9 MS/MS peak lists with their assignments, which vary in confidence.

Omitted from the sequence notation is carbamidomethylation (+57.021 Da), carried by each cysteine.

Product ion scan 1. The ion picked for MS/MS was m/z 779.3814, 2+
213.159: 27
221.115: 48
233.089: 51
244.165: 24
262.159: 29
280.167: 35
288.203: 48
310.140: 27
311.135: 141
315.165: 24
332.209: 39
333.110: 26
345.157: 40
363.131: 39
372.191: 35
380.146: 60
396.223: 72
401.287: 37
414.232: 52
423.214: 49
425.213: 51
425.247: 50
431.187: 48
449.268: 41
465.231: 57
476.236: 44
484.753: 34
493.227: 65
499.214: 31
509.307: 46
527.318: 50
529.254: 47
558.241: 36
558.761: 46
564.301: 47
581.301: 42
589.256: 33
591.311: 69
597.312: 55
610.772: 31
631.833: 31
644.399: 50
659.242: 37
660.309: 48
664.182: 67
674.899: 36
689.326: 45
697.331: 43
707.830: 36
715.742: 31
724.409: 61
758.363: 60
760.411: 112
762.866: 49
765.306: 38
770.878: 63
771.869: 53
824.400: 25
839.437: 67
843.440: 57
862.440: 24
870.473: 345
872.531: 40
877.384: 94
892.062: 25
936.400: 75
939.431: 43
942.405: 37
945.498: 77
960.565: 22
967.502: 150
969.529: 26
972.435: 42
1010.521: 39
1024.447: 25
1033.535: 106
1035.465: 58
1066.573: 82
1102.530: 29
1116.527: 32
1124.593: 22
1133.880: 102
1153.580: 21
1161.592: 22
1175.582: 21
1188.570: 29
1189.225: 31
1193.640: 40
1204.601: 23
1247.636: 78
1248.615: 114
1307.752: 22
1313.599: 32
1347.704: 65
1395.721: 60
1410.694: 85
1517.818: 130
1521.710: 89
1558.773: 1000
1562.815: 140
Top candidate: FYSSQWHVVNYK
Conf.: 90%
Mods: none
Cleavages seen: 5 of 11
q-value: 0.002
Protein's organism: Homo sapiens
Measured neutral mass: 1556.748 Da
Peak assignments: 311.135 is b2 | 1410.694 is y11 | 1247.636 is y10 | 945.498 is y7 | 936.400 is b7 | 770.878 is precursor-NH3(2+) | 1035.465 is b8 | 558.761 is b9-H2O(2+) | 697.331 is b11-H2O(2+) | 1116.527 is b9-H2O

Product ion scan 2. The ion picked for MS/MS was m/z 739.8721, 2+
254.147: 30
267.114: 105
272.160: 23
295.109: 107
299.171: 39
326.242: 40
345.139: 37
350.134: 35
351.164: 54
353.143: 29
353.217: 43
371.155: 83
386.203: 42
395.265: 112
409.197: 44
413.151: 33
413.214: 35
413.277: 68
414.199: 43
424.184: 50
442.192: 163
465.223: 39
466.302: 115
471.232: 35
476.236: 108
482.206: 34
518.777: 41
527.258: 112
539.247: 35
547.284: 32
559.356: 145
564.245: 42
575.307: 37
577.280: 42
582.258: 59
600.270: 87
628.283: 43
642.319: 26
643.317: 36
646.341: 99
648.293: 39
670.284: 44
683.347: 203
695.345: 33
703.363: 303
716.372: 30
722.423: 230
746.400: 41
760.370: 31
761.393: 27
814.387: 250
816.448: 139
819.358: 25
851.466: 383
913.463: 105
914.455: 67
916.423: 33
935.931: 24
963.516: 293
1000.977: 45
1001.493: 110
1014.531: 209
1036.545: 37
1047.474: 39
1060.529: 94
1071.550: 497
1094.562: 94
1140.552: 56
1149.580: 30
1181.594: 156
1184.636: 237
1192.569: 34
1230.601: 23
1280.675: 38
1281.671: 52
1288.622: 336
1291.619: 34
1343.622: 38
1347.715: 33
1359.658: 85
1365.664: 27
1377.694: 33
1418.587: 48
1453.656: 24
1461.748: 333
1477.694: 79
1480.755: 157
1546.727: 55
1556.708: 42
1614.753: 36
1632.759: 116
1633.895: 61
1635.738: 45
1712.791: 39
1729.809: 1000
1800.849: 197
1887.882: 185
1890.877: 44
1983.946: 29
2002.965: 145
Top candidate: MYLGYEYVTAIR
Conf.: 99%
Mods: none
Cleavages seen: 6 of 11
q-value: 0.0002
Protein's organism: Homo sapiens
Measured neutral mass: 1477.730 Da
Peak assignments: 1071.550 is y9 | 851.466 is y7 | 1184.636 is y10 | 722.423 is y6 | 1014.531 is y8 | 559.356 is y5 | 295.109 is b2 | 267.114 is a2 | 628.283 is b5 | 465.223 is b4 | 350.134 is int GYE | 272.160 is int VTA

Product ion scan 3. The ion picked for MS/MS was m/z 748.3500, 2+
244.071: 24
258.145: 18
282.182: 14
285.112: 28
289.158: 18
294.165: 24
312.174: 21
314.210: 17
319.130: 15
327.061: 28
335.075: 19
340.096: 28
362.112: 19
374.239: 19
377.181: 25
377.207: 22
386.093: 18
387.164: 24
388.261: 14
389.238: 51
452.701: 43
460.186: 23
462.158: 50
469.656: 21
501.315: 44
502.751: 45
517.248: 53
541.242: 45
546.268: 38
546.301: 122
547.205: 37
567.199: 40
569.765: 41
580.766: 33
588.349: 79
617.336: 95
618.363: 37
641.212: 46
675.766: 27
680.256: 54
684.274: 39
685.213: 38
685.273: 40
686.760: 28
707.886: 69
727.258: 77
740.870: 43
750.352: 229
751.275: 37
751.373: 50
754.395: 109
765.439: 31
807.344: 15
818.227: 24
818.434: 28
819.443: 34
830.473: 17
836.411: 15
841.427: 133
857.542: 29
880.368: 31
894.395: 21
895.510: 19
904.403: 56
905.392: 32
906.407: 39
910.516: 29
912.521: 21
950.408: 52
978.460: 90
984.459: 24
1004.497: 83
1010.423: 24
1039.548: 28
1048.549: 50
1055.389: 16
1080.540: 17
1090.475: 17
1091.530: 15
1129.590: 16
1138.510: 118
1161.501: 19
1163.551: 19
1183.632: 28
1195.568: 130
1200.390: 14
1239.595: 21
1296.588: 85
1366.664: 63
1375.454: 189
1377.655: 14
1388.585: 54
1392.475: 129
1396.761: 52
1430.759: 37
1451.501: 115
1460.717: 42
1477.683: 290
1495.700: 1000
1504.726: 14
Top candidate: EAGFSYSHAGLSNR
Conf.: 90%
Mods: none
Cleavages seen: 8 of 13
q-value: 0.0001
Protein's organism: Homo sapiens
Measured neutral mass: 1494.685 Da
Peak assignments: 1495.700 is precursor | 841.427 is y8 | 546.301 is y5 | 754.395 is y7 | 617.336 is y6 | 1004.497 is y9 | 1366.664 is y13 | 950.408 is b9 | 502.751 is y9(2+) | 546.268 is y10(2+) | 387.164 is b4-H2O | 289.158 is y2 | 1091.530 is y10

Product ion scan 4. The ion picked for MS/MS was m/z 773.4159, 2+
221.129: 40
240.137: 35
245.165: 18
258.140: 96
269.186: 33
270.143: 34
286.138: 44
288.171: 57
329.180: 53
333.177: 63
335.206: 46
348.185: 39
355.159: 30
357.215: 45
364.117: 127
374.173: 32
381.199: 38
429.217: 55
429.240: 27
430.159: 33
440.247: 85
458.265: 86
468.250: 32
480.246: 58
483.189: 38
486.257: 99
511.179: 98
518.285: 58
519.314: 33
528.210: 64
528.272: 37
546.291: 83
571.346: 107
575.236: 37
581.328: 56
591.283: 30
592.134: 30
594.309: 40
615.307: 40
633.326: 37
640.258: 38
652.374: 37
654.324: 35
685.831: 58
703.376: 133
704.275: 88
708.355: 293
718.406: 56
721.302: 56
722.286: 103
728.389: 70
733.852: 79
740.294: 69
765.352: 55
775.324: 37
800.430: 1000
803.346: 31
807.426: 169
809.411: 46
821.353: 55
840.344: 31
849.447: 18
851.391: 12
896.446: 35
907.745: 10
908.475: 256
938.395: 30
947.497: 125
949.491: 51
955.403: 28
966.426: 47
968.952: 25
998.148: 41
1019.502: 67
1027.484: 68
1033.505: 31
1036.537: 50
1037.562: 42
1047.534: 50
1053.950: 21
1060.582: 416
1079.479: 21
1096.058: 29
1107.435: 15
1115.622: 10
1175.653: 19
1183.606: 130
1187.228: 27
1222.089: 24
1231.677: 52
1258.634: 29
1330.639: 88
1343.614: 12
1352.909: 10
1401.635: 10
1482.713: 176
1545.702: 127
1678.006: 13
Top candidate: EKVEEILNMLTAR
Conf.: 80%
Measured neutral mass: 1544.817 Da
Peak assignments: 800.430 is y7-H2O | 1060.582 is y9 | 486.257 is b4 | 258.140 is b2 | 458.265 is a4 | 728.389 is b6 | 357.215 is b3 | 615.307 is b5 | 240.137 is b2-H2O | 468.250 is b4-H2O

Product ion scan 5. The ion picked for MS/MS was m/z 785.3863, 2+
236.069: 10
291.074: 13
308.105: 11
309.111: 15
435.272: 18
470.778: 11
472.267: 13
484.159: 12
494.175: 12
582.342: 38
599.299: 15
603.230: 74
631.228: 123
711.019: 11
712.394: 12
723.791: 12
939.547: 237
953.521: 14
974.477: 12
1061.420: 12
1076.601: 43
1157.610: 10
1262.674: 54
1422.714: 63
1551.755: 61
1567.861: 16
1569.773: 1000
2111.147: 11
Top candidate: FCADHPFLFFIR
Conf.: 99%
Mods: only the fixed ones
Cleavages seen: 6 of 11
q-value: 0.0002
Measured neutral mass: 1568.758 Da
Peak assignments: 1569.773 is precursor | 939.547 is y7 | 631.228 is b5 | 1422.714 is y11 | 1262.674 is y10 | 1076.601 is y8 | 582.342 is y4 | 435.272 is y3 | 494.175 is b4 | 484.159 is int CADH | 308.105 is b2

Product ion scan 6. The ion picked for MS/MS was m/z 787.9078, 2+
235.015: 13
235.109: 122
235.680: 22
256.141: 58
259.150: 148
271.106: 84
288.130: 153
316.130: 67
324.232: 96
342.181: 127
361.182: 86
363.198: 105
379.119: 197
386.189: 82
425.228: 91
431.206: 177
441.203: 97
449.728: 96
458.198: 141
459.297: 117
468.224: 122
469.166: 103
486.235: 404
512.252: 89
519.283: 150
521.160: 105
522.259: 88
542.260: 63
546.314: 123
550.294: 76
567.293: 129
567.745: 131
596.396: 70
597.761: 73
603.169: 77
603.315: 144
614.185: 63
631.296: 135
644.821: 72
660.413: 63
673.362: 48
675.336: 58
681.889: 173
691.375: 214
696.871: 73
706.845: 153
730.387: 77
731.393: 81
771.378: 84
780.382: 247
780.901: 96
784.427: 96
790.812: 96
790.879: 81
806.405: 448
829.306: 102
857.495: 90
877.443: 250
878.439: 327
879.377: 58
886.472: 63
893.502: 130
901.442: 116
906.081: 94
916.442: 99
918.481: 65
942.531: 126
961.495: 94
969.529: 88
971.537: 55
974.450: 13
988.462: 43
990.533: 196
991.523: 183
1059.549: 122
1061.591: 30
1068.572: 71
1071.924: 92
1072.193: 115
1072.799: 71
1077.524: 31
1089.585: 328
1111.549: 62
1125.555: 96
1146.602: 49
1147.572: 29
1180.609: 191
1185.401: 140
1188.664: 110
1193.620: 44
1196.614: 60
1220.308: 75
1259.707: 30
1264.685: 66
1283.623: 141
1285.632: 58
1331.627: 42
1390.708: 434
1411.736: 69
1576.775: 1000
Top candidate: EWAVVLADTAVTSGR
Conf.: 90%
Mods: none
Cleavages seen: 8 of 14
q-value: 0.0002
Protein's organism: Homo sapiens
Measured neutral mass: 1573.801 Da
Peak assignments: 806.405 is y8 | 486.235 is b4 | 1089.585 is y11 | 877.443 is y9 | 691.375 is y7 | 990.533 is y10 | 288.130 is a2 | 519.283 is y5 | 567.293 is b5-H2O | 468.224 is b4-H2O | 1188.664 is y12 | 316.130 is b2 | 673.362 is y7-H2O | 1259.707 is y13

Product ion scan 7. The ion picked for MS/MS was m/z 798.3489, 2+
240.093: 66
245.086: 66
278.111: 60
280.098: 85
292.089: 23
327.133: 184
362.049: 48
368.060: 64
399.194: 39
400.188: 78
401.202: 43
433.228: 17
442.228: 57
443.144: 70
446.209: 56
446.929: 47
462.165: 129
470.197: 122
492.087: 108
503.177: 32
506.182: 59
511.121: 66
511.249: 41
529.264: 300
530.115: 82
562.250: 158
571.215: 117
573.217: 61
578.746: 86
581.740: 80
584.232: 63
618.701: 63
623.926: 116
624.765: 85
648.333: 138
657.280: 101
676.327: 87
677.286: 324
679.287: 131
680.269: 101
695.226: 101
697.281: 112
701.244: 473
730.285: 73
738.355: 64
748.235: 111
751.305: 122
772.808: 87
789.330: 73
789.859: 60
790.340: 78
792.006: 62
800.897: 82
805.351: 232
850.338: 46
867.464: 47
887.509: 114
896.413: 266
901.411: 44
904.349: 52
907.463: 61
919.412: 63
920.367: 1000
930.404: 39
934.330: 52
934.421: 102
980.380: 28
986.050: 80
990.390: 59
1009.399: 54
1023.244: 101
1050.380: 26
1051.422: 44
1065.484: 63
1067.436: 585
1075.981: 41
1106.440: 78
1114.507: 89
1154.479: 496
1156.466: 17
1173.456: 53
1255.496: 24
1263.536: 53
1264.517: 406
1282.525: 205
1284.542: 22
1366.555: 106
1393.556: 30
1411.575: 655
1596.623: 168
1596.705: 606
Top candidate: AIEQSFDQDESGNR
Conf.: 99%
Mods: none
Cleavages seen: 8 of 13
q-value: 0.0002
Protein's organism: Homo sapiens
Measured neutral mass: 1594.683 Da
Peak assignments: 920.367 is y8 | 1411.575 is y12 | 1067.436 is y9 | 1154.479 is y10 | 1264.517 is y11-H2O | 677.286 is y6 | 529.264 is b5 | 805.351 is y7 | 1282.525 is y11 | 562.250 is y5 | 648.333 is a6 | 697.281 is y12-H2O(2+) | 676.327 is b6 | 789.330 is precursor-H2O(2+) | 919.412 is b8 | 442.228 is b4 | 901.411 is b8-H2O | 511.249 is b5-H2O | 1393.556 is y12-H2O

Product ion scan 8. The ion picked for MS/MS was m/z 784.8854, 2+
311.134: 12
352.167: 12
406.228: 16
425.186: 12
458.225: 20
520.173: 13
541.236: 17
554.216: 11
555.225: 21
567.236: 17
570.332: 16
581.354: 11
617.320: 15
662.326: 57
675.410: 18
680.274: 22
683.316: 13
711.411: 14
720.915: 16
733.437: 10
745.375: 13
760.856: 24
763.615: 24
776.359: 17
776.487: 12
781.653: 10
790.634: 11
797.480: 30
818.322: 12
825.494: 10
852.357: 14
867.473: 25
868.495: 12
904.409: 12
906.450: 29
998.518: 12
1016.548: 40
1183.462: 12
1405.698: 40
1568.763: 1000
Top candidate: YFNEMSAQGLRPR
Conf.: 90%
Mods: none
Cleavages seen: 5 of 12
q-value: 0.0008
Protein's organism: Homo sapiens
Measured neutral mass: 1567.756 Da
Peak assignments: 1568.763 is precursor | 1405.698 is y12 | 797.480 is y7 | 867.473 is y8-NH3 | 776.359 is precursor-NH3(2+) | 425.186 is b3 | 998.518 is y9-NH3 | 311.134 is b2 | 554.216 is b4 | 581.354 is y5-NH3

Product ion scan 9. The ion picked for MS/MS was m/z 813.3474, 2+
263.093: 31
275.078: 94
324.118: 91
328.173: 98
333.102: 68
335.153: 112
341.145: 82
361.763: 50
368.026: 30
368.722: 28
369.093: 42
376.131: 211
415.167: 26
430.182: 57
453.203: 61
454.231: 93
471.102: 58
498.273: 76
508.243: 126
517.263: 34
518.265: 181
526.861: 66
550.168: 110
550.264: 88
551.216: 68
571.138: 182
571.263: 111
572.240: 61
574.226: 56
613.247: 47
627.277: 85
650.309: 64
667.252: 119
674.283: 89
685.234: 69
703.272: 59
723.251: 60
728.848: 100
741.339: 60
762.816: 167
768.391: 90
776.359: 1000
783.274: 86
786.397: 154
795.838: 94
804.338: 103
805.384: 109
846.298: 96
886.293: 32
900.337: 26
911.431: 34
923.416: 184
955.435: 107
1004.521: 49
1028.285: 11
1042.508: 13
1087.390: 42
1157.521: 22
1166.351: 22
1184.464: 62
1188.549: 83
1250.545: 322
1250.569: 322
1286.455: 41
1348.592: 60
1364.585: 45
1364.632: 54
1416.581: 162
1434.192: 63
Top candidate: TCNPETFPSSNESR
Conf.: 90%
Mods: only the fixed ones
Cleavages seen: 5 of 13
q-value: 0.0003
Protein's organism: Homo sapiens
Measured neutral mass: 1624.680 Da
Peak assignments: 776.359 is y7 | 1250.569 is y11 | 376.131 is b3 | 923.416 is y8 | 762.816 is y13(2+) | 804.338 is precursor-H2O(2+) | 674.283 is y12-NH3(2+) | 341.145 is int NPE | 453.203 is y8-H2O(2+) | 703.272 is b6 | 1364.585 is y12

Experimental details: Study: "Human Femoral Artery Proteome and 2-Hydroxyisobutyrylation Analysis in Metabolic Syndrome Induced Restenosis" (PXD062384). The sample analysed here came from Homo sapiens. Enzymatic digestion was performed using trypsin. Data were collected on timsTOF Pro. Where isotope peaks gave a fragment's charge, it was converted to its singly charged m/z.